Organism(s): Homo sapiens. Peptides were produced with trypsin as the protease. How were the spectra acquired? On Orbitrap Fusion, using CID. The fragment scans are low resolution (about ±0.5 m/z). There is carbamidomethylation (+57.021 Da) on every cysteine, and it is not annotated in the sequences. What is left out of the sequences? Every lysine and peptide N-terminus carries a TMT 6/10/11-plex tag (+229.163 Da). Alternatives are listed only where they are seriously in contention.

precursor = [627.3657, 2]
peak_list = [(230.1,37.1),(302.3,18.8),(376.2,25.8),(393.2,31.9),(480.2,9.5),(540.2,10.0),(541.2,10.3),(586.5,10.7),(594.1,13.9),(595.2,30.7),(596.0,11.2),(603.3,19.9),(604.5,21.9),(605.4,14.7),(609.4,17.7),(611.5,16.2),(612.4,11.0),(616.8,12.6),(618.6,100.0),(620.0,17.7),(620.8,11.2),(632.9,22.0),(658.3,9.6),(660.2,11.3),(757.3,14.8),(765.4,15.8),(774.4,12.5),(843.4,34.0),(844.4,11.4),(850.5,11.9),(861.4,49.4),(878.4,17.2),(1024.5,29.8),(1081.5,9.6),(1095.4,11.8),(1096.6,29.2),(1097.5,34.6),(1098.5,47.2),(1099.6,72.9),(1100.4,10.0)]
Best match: YSNGNIK (99%)
Modified residues: only the fixed ones
Theoretical neutral mass: 1252.7181 Da
Error: -1.0 ppm
Matched intensity: 34%
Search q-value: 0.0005
Protein match: Glucocorticoid receptor (NR3C1, P04150)
Location: 764-770
Precursor neutral mass: 1252.717 Da
Residues the ladder does not order: none
Peak annotations:
376.2 y1
393.2 b1
480.2 b2
594.1 b3
603.3 y3
618.6 prec-H2O++
660.2 y4
765.4 b5
774.4 y5
861.4 y6
878.4 b6